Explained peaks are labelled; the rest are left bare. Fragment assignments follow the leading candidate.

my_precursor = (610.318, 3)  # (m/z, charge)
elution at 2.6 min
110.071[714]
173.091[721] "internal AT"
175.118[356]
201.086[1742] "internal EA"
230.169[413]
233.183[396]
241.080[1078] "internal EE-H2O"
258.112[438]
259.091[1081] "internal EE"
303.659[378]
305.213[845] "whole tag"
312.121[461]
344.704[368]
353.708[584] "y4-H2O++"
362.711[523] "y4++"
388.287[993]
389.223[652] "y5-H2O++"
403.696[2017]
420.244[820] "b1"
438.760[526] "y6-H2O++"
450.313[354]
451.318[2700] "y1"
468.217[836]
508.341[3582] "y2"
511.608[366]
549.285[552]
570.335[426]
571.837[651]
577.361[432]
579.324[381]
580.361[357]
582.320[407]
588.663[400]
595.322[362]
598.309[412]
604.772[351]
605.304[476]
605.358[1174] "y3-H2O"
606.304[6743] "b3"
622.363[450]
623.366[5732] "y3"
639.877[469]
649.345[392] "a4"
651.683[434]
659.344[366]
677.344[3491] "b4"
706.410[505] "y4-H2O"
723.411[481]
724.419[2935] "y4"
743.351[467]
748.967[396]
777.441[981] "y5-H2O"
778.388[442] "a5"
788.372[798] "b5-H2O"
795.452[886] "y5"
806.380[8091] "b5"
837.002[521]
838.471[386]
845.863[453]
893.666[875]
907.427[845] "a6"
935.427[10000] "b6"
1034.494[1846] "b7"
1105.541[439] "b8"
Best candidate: (tmtpro)-DGEAEEVATN(deam)GK(tmtpro) (secure)
Mods: a TMTpro tag on the N-terminus, deamidation on N10 and a TMTpro tag on K12 | Calculated mass: 1827.9347 Da | Bond coverage: 10 of 11 | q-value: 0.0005 | From protein: Protein-arginine deiminase type-2 (PADI2, Q9Y2J8) | Residues: 55-66 | Order taken from the database: G2-E3

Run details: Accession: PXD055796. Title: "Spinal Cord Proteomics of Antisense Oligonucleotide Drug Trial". The sample was sourced from Homo sapiens. Recorded for this sample: run type: fraction series; material: spinal cord tissue; extract: high-pH reversed-phase peptide fraction; fraction: 23. Cleaved with trypsin. Fragmentation by HCD; spectra measured on Orbitrap Astral.